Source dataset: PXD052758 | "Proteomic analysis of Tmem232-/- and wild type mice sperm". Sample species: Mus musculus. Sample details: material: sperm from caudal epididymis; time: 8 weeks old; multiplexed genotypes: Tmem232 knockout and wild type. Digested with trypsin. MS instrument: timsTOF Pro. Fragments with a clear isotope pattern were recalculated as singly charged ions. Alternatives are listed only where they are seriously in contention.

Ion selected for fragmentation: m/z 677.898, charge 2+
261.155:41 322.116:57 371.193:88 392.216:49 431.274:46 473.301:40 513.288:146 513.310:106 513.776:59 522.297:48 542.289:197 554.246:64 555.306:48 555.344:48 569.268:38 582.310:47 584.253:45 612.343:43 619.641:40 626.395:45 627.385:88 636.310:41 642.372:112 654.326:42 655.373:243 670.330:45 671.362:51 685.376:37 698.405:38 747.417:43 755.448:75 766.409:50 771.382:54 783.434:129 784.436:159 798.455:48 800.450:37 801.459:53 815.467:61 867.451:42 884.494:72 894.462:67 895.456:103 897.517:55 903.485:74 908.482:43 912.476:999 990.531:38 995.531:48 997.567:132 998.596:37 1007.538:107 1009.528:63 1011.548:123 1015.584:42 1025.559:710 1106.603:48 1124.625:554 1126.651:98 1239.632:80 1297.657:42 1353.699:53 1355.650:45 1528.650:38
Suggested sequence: LDKGQIQEIVLV
Confidence in the match: secure, 99%
Modified residues: none; Chemical formula: C61H107N15O19; Bond coverage: 7 of 11; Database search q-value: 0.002; Precursor neutral mass: 1353.781 Da; Cleavage: one end was not made by the enzyme
Peak labels:
261.155 41 ?
322.116 57 ?
371.193 88 int IQE
392.216 49 b7++
431.274 46 ?
473.301 40 ?
513.288 146 b9++
513.310 106 ?
513.776 59 ?
522.297 48 ?
542.289 197 b5+
554.246 64 ?
555.306 48 ?
555.344 48 ?
569.268 38 ?
582.310 47 ?
584.253 45 ?
612.343 43 y11-H2O++
619.641 40 ?
626.395 45 ?
627.385 88 a6+
636.310 41 ?
642.372 112 ?
654.326 42 ?
655.373 243 b6+
670.330 45 ?
671.362 51 ?
685.376 37 ?
698.405 38 ?
747.417 43 ?
755.448 75 ?
766.409 50 b7-NH3+
771.382 54 ?
783.434 129 b7+
784.436 159 ?
798.455 48 ?
800.450 37 ?
801.459 53 ?
815.467 61 ?
867.451 42 ?
884.494 72 ?
894.462 67 b8-H2O+
895.456 103 b8-NH3+
897.517 55 ?
903.485 74 ?
908.482 43 ?
912.476 999 b8+
990.531 38 ?
995.531 48 ?
997.567 132 a9+
998.596 37 y9+
1007.538 107 b9-H2O+
1009.528 63 ?
1011.548 123 ?
1015.584 42 ?
1025.559 710 b9+
1106.603 48 b10-H2O+
1124.625 554 b10+
1126.651 98 ?
1239.632 80 ?
1297.657 42 ?
1353.699 53 ?
1355.650 45 ?
1528.650 38 ?